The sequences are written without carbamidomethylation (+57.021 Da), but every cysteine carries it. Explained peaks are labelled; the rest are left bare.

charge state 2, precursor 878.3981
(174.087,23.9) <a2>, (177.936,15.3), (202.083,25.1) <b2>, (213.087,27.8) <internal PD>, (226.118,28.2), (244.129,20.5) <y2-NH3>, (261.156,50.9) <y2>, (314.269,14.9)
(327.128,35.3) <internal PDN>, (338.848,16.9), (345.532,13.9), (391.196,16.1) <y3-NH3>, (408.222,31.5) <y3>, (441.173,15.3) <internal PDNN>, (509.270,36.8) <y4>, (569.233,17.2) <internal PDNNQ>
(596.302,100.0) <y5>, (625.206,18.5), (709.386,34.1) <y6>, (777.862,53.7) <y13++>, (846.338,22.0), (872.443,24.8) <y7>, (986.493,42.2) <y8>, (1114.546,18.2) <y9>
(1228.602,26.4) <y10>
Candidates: {"NSPDNNQNYISTFNK": "99%"}
Modified residues: none | Calculated monoisotopic mass: 1754.7860 Da | Precursor mass error: -2.5 ppm | Observed mass: 1754.782 Da

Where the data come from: Proteins were subjected to digestion with trypsin. The fragments were produced by HCD.